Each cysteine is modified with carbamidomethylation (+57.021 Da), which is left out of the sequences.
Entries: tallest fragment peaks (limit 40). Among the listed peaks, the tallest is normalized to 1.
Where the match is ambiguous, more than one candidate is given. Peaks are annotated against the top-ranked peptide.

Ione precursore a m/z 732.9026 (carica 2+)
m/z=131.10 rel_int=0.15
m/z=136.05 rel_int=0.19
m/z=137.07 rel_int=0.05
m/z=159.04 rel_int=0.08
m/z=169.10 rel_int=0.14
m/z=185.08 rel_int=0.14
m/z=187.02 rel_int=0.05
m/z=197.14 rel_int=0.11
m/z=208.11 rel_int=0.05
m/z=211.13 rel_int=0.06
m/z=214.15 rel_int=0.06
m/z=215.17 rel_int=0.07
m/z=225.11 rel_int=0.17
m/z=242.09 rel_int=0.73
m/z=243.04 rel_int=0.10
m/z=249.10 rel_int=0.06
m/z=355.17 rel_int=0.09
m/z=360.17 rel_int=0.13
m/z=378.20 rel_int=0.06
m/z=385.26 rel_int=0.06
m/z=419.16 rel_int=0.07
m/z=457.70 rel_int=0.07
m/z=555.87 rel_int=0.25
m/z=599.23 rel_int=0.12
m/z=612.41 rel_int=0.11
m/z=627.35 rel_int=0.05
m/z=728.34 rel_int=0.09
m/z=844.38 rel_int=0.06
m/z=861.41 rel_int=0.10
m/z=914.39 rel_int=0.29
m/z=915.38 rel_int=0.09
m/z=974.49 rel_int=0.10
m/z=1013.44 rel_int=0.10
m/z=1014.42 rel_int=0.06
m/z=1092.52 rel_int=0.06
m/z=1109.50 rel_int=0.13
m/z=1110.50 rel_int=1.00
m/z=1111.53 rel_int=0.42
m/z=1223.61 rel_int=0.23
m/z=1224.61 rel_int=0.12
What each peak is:
- y(1), 185.08
- y(4), 599.23
- y(5), 728.34
- y(6), 914.39
- y(6)(2+), 457.70
- y(7), 1013.44
- y(8), 1110.50
- y(8)(2+), 555.87
- y(9), 1223.61
- y(9)(2+), 612.41
- b(2), 242.09
- b(3), 355.17
- y(3)-NH3, 419.16
- y(8)-H2O, 1092.52
- b(2)-NH3, 225.11
- a(2), 214.15
- imm Y, 136.05
- imm W, 159.04
- y(6)+i, 915.38
- y(7)+i, 1014.42
- y(8)+i, 1111.53
- y(9)+i, 1224.61
Leading candidate: LQLPVWEYK(+8)DR(+10) 0.99
Formula: C56[13C]12H103N11[15N]6O18
Calculated mass: 1463.7892 Da
Share of listed intensity explained: 75%
Backbone bonds with an ion: 7 of 10
Organism: Homo sapiens
Precursor neutral mass: 1463.791 Da
Order not fixed by the main ion series: L1-Q2, Y8-D10

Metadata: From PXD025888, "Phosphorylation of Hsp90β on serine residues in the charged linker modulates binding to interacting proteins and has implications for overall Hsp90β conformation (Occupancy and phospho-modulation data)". Organism: Homo sapiens. Instrument for these spectra: Orbitrap Fusion. Fragment masses are of low resolution, good to about 0.5 m/z.